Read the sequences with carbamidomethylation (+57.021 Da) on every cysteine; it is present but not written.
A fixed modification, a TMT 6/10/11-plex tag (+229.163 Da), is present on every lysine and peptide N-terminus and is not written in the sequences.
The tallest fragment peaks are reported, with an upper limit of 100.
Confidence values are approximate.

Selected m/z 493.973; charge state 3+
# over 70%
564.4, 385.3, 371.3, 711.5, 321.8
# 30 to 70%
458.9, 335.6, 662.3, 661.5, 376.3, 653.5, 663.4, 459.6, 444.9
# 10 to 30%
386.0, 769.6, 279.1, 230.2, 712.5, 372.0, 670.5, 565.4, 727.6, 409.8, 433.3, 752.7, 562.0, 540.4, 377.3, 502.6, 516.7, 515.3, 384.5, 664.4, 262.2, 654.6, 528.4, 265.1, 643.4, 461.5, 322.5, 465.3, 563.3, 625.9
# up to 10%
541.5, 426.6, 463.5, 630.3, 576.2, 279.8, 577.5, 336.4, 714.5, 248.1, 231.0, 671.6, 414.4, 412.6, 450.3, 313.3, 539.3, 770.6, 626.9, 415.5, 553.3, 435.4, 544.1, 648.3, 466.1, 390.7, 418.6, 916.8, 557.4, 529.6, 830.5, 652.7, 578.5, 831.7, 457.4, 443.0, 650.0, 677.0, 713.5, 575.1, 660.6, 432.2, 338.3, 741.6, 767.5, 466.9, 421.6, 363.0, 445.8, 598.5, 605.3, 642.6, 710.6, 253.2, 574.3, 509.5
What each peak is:
m/z 376.3: y1 +K
m/z 564.4: y3 +ST
m/z 711.5: y4 +F
m/z 557.4: b3 +RGN
m/z 670.5: b4 +L
m/z 335.6: b4^2
m/z 769.6: b5 +V
m/z 385.3: b5^2
m/z 458.9: b6^2 +F
m/z 502.6: b7^2 +S
m/z 540.4: b3-NH3
m/z 377.3: y1 M+1
m/z 565.4: y3 M+1
m/z 671.6: b4 M+1
m/z 712.5: y4 M+1
m/z 770.6: b5 M+1
Top hit: RGNLVFSTK
Confidence: 0.99
Lower-ranked matches: none
PTMs: only the fixed ones; Calculated mass: 1478.8975 Da; Matched intensity: 35%; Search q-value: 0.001; Measured neutral mass: 1478.897 Da; Residues the ladder does not order: R1-N3

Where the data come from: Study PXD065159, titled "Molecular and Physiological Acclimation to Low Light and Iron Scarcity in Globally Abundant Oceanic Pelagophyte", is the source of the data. The sample under study is from Pelagomonas calceolata. The study examines how the marine pelagophyte Pelagomonas calceolata acclimates to combined iron and light limitation. Cultures grown at high or low light and iron replete, deplete, or iron-resupplied were sampled at day and night for TMT-labelled proteomics, pooled into five TMT 10-plex sets with internal reference channels and fractionated by high-pH chromatography. Recorded for this sample: strain: CCMP1756; material: cells; medium: Aquil synthetic seawater; mixed conditions: iron replete, deplete and resupply at high and low light, day and night, plus pooled reference; fraction: 10. Enzyme used for proteolysis: trypsin. Acquisition details: instrument LTQ Orbitrap Velos, fragmentation CID. The fragment scans are low resolution (about ±0.5 m/z).